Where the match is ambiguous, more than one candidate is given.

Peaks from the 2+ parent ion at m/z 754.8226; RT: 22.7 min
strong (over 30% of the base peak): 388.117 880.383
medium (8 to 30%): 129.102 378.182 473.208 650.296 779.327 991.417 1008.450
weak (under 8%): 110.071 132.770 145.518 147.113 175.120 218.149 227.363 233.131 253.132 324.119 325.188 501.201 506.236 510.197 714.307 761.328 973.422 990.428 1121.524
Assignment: [Gln->pyro-Glu]-QEM[Oxidation]LQTEGSQC[Carbamidomethyl]AK (0.99)
Molecular formula: C59H97N17O25S2; Monoisotopic mass: 1507.6283 Da; Error: +1.6 ppm; Intensity explained: 87%; Species: Homo sapiens; Order taken from the database: Q1-M3, G8-S9
Peak annotations:
y1-H2O	129.102
y1	147.113
y2	218.149
b3-CH4SO	324.119
y3	378.182
b3	388.117
a4	473.208
b4	501.201
y4	506.236
y6	650.296
y7-H2O	761.328
y7	779.327
y8	880.383
y9-H2O	990.428
y9-NH3	991.417
y9	1008.450
y10	1121.524

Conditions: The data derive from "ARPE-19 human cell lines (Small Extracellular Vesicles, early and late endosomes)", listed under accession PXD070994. This sample is of Homo sapiens origin. The sample: strain: ARPE-19; material: late endosomes; genotype: wild type. Digestion enzyme: trypsin. Note that the instrument was Q Exactive HF.